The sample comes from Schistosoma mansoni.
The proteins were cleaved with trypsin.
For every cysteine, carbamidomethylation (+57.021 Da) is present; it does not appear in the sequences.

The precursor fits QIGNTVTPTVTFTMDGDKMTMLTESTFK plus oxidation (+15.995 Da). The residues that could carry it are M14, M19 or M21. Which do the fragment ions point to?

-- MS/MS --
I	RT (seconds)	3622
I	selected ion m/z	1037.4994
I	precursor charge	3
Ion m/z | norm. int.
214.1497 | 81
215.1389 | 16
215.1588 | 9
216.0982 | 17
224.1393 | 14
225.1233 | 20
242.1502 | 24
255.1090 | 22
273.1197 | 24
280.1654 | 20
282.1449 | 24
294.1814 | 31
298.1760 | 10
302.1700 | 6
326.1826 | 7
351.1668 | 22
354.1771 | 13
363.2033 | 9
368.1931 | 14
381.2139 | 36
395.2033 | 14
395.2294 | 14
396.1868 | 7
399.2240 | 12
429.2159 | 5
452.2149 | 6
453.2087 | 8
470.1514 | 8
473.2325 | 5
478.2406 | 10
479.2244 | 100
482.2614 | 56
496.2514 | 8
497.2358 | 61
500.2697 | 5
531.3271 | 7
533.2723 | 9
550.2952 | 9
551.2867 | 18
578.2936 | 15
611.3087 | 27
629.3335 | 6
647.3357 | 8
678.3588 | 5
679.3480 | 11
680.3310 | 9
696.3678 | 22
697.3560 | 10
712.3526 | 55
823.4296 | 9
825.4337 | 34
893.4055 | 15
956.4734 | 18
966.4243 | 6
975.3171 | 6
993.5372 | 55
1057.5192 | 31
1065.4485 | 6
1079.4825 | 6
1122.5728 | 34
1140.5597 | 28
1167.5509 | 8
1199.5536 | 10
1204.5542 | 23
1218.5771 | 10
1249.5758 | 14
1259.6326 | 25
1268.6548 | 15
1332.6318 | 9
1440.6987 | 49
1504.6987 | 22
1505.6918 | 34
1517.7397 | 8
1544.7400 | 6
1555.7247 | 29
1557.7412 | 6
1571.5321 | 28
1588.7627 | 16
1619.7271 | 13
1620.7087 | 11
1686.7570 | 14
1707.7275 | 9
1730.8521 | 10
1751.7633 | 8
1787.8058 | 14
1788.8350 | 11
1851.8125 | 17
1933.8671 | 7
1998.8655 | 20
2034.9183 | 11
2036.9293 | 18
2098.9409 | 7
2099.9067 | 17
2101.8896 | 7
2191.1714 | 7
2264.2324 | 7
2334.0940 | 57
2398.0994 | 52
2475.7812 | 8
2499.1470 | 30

The answer is M19, corresponding to QIGNTVTPTVTFTMDGDKM[Oxidation]TMLTESTFK. y8 at 956.4734 and y9 at 1057.5192 will fit M19 but will not fit M21. With the modification on M19 there is a fit to y10 at 1204.5542, y13 at 1504.6987 and y14 at 1619.7271; with it on M14 there is not.

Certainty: 0.99
Interpreted peaks: b2-H2O (224.1393); b2-NH3 (225.1233); b2 (242.1502); int(GNT-H2O) (255.1090); int(GNT) (273.1197); int(VTP-H2O) (280.1654); b3-NH3 (282.1449); y2 (294.1814); int(VTP) (298.1760); int(TVT) (302.1700); b4-H2O (395.2033); y3 (395.2294); b4-NH3 (396.1868); int(TVTP) (399.2240); y4 (482.2614); b5-H2O (496.2514); b5-NH3 (497.2358); y5 (611.3087); int(PTVTFT) (647.3357); b7-H2O (696.3678); b7-NH3 (697.3560); y6 (712.3526); y7 (825.4337); y8 (956.4734); b10-H2O (993.5372); y9 (1057.5192); y10-CH4SO (1140.5597); y10 (1204.5542); y22++ (1249.5758); y11-CH4SO (1268.6548); y11 (1332.6318); y13-CH4SO (1440.6987); y13 (1504.6987); y13 M+1 (1505.6918); y14-CH4SO (1555.7247); b15-H2O (1588.7627); y14 (1619.7271); y15-CH4SO (1686.7570); y16-CH4SO (1787.8058); y16 (1851.8125); y17 (1998.8655); b19-NH3 (2036.9293); y18 (2099.9067)